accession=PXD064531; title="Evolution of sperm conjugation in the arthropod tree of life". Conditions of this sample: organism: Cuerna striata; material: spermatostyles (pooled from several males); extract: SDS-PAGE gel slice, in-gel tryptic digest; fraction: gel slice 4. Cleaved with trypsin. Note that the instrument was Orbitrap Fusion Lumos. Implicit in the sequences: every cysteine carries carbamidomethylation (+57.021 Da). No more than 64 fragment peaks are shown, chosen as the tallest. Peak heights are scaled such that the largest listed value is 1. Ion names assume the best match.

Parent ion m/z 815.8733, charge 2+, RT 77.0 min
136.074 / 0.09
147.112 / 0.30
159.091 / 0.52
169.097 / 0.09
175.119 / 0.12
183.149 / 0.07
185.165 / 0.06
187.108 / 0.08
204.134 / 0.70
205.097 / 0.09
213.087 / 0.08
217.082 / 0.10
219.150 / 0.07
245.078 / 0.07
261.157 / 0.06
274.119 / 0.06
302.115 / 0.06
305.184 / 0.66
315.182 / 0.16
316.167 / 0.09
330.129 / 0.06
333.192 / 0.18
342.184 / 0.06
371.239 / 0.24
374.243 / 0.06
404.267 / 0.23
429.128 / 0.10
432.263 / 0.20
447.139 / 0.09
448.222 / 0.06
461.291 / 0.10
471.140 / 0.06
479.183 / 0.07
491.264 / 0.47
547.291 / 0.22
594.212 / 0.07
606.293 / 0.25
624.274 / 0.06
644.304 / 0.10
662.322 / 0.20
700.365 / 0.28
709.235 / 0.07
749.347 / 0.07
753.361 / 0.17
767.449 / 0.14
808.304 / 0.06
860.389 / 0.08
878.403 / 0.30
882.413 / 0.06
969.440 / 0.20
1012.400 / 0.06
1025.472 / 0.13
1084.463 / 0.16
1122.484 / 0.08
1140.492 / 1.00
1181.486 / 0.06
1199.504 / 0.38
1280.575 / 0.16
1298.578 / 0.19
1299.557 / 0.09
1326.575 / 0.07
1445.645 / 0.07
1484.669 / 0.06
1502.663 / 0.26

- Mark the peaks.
  147.112 y1 | 204.134 y2 | 305.184 y3 | 491.264 y4 | 606.293 y5 | 753.361 y6 | 882.413 y7 | 969.440 y8 | 1084.463 y9 | 1199.504 y10 | 1298.578 y11 | 1445.645 y12 | 1502.663 y13 | 333.192 b3 | 432.263 b4 | 547.291 b5 | 662.322 b6 | 749.347 b7 | 878.403 b8 | 1025.472 b9 | 1140.492 b10 | 1326.575 b11 | 1484.669 b13 | 187.108 y2-NH3 | 1181.486 y10-H2O | 1280.575 y11-H2O | 169.097 b2-NH3 | 315.182 b3-H2O | 316.167 b3-NH3 | 644.304 b6-H2O | 860.389 b8-H2O | 1122.484 b10-H2O | 404.267 a4 | 205.097 int(GF) | 217.082 int(SE) | 274.119 int(DW-CO) | 302.115 int(DW) | 330.129 int(VDD) | 447.139 int(DDSE) | 479.183 int(DSEF) | 159.091 Imm-W

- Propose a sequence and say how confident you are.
  KGFVDDSEFDWTGK
Conf.: secure, 99%